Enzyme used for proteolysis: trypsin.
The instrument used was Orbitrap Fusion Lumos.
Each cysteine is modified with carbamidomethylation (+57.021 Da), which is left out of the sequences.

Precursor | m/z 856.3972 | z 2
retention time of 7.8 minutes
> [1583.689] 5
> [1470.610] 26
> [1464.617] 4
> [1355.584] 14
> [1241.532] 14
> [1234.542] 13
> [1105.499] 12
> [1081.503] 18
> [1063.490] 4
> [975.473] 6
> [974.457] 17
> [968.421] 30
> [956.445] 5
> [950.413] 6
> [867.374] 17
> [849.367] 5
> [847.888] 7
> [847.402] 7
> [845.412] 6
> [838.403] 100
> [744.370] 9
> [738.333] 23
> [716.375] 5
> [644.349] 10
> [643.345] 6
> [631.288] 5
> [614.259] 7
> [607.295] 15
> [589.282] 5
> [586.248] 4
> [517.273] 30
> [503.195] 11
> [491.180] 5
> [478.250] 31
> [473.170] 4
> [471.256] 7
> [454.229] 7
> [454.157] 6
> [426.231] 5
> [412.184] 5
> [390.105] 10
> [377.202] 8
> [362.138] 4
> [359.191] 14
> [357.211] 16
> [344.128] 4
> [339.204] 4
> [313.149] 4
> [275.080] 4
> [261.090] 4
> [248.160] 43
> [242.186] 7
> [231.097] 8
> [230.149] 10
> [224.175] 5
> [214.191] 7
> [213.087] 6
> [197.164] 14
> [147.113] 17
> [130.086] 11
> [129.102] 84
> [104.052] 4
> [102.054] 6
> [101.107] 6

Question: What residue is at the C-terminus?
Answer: Lysine, K.

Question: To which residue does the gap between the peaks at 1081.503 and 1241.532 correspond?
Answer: Here the gap is 160.029, a match for cysteine (C) with carbamidomethylation with its residue mass of 160.031.

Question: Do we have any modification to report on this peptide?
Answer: Negative.

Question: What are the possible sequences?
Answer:
1. KIDNCLTEMETETK, probability 0.99

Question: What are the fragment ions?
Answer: {"101.107": "a1", "102.054": "imm E", "104.052": "imm M", "129.102": "y1-H2O", "130.086": "y1-NH3", "147.113": "y1", "213.087": "internal TE-H2O", "214.191": "a2", "224.175": "b2-H2O", "230.149": "y2-H2O", "231.097": "internal TE", "242.186": "b2", "248.160": "y2", "261.090": "internal EM", "275.080": "internal NC", "339.204": "b3-H2O", "344.128": "internal TEM-H2O", "357.211": "b3", "359.191": "y3-H2O", "362.138": "internal TEM", "377.202": "y3", "390.105": "internal DNC", "454.229": "b4-NH3", "471.256": "b4", "478.250": "y4", "491.180": "internal TEME", "503.195": "internal IDNC", "589.282": "y5-H2O", "607.295": "y5", "614.259": "b5-NH3", "631.288": "b5", "716.375": "a6", "738.333": "y6", "744.370": "b6", "845.412": "b7", "847.888": "prec-NH3(2+)", "849.367": "y7-H2O", "867.374": "y7", "950.413": "y8-H2O", "956.445": "b8-H2O", "968.421": "y8", "974.457": "b8", "1063.490": "y9-H2O", "1081.503": "y9", "1105.499": "b9", "1234.542": "b10", "1241.532": "y10", "1355.584": "y11", "1470.610": "y12", "1583.689": "y13"}

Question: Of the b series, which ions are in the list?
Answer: b2, b3, b4, b5, b6, b7, b8, b9 and b10.

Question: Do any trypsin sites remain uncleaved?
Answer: Yes, 1; the enzyme did not cut after K1.